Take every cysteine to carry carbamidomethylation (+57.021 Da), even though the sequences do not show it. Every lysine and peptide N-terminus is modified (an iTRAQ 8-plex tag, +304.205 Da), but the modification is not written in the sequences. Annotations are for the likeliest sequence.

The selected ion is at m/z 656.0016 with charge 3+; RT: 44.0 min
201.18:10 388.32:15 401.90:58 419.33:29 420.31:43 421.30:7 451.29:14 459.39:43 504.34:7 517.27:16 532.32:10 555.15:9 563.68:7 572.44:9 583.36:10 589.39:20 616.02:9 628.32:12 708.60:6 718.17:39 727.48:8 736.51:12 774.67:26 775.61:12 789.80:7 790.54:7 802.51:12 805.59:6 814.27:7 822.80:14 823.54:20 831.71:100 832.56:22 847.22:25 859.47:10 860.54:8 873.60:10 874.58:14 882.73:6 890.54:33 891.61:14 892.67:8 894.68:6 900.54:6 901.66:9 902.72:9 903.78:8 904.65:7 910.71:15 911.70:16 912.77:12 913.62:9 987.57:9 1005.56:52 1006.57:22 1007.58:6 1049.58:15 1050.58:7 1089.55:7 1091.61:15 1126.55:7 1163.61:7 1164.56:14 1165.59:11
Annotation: 388.32 [y3], 401.90 [y6++], 419.33 [b1], 459.39 [y7++], 504.34 [a2], 517.27 [y4], 532.32 [b2], 572.44 [y9++], 589.39 [b3], 616.02 [y10++], 628.32 [y5-H2O], 718.17 [y12++], 736.51 [b4], 774.67 [y13++], 789.80 [b11++], 802.51 [y6], 805.59 [b5-H2O], 823.54 [b5], 847.22 [b12++], 900.54 [y7-NH3], 1049.58 [b7], 1050.58 [b7 13C], 1126.55 [y9-NH3], 1164.56 [b8], 1165.59 [b8 13C]
Proposed peptide: NLGFSPEDREENVR, firm, 99%
Mods: only the fixed ones; Molecular formula: C76[13C]7H132N25[15N]O29; Calculated monoisotopic mass: 1964.9859 Da; Error: -1.5 ppm; Backbone bonds with an ion: 10 of 13; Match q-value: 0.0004

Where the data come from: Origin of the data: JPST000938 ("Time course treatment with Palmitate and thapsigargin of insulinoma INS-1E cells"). In terms of species, the sample is from Rattus rattus. Experimental condition: material: INS-1E insulinoma cells; strain: INS-1E. Enzyme: trypsin. Data were collected with CID fragmentation on LTQ Orbitrap Velos. Fragment masses are of low resolution, good to about 0.5 m/z.